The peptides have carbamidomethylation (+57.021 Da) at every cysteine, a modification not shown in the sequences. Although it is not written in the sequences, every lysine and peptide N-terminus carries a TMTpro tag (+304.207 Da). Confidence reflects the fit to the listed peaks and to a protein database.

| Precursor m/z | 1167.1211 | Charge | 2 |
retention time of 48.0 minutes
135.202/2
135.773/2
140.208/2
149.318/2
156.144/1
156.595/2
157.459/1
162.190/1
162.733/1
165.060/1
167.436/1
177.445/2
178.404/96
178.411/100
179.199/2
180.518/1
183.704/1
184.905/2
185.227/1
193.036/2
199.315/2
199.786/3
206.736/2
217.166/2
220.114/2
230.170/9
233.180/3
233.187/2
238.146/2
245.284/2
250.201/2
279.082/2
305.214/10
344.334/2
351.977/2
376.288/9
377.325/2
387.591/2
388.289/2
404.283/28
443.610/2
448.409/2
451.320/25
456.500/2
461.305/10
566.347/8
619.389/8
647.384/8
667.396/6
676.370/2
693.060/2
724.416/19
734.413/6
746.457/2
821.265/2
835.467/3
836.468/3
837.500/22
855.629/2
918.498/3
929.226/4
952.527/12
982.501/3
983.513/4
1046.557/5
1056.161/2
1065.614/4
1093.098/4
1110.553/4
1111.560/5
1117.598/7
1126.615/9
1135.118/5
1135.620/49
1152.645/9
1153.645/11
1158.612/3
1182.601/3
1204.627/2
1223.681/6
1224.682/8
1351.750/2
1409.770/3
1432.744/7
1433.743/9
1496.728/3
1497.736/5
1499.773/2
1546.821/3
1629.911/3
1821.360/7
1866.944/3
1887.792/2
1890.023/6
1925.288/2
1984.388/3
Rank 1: VGWSTM[Oxidation]QASLDLGTDK (prob. 99%)
Elemental formula: C89[13C]14H167N21[15N]4O33S
Error: +2.0 ppm
Bonds covered: 15 of 15
Protein match: ATP-dependent RNA helicase DDX1 (DDX1, Q92499)
Location: 147-162
Protein's organism: Homo sapiens
Neutral mass: 2332.228 Da
Fragment annotation: tag ion 305.214, a1 376.288, b1 404.283, y1 451.320, b2 461.305, y2 566.347, a3 619.389, b3 647.384, y3 667.396, y10^2 676.370, y4 724.416, b4 734.413, b5 835.467, y5 837.500, b6-64 918.498, y6 952.527, b6 982.501, b6 13C 983.513, b7-64 1046.557, y7 1065.614, b7 1110.553, b7 13C 1111.560, b8-64 1117.598, p-64^2 1135.118, y8-17 1135.620, y8 1152.645, y8 13C 1153.645, p-17^2 1158.612, b9-64 1204.627, y9 1223.681, y9 13C 1224.682, y10 1351.750, b11-64 1432.744, b11-64 13C 1433.743, b11 1496.728

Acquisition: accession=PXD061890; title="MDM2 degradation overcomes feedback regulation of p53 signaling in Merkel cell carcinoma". The sample analysed here came from Homo sapiens. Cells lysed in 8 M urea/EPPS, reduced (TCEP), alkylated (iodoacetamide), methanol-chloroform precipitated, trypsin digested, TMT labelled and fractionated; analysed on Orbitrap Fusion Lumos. Cleavage enzyme: trypsin. Precursors were fragmented using HCD; instrument: Orbitrap Fusion Lumos.